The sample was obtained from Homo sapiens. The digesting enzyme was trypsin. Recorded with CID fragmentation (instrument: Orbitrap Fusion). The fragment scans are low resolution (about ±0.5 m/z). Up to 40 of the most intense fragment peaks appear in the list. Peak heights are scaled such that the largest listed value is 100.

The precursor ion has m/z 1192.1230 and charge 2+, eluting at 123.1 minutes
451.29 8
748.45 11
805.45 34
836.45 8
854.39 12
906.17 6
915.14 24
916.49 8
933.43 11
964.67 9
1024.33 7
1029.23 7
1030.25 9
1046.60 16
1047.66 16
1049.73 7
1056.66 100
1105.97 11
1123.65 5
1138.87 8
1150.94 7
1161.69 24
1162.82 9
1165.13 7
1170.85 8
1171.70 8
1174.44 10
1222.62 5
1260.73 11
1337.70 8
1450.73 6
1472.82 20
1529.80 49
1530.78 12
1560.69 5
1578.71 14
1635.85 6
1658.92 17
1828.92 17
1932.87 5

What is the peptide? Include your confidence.
GDVPSVGLEGPDVDLQGPEAK[TMTpro]
Certainty: confident
Lower-ranked matches: -

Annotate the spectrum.
y1 451.29; y4 748.45; y5 805.45; b9-H2O 836.45; b9 854.39; y15-H2O^2 906.17; y15^2 915.14; y6-NH3 916.49; y6 933.43; y16^2 964.67; y7 1046.60; y18-H2O^2 1047.66; y18^2 1056.66; y19^2 1105.97; b12 1123.65; y8 1161.69; y8 M+1 1162.82; b13 1222.62; y9 1260.73; b14 1337.70; b15 1450.73; y11 1472.82; y12 1529.80; y12 M+1 1530.78; b16-H2O 1560.69; b16 1578.71; b17 1635.85; y13 1658.92; y15 1828.92; b20 1932.87

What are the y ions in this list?
y1, y4, y5, y6, y7, y8, y9, y11, y12, y13, y15, y16, y18 and y19.

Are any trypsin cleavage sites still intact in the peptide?
None were missed.